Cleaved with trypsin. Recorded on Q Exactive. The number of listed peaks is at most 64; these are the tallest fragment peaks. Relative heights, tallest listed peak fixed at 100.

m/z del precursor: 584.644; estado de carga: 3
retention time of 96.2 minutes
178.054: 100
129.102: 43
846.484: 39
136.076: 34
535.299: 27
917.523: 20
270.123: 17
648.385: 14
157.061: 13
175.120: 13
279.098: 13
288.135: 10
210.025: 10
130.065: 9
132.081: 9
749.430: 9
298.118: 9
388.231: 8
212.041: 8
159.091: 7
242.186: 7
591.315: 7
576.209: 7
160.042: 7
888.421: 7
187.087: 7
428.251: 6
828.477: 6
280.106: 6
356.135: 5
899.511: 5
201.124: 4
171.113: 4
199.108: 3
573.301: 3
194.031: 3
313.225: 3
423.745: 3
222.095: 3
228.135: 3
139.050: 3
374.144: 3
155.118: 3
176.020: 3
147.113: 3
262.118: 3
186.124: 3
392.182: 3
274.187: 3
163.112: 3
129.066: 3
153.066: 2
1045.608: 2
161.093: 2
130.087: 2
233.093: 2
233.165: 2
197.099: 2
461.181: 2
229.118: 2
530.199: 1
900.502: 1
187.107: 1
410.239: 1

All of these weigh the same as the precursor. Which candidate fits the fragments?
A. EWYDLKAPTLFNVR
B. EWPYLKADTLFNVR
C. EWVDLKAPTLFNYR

EWYDLKAPTLFNVR, listed as A. A count of matched b and y ions gives 10 for A, 6 for B and 1 for C.

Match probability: 99%
Marked peaks:
y1: 175.12
y2: 274.19
y3: 388.23
y4: 535.30
y5: 648.39
y6: 749.43
y7: 846.48
y7^2: 423.75
y8: 917.52
y9: 1045.61
y7-H2O: 828.48
y8-H2O: 899.51
y8-NH3: 900.50
b2-H2O: 298.12
b3-H2O: 461.18
b4-H2O: 576.21
b7-H2O: 888.42
a2: 288.14
LKA internal: 313.23
YDL internal: 392.18
DLKA internal: 428.25
PTLFN internal: 573.30
imm Y: 136.08
imm W: 159.09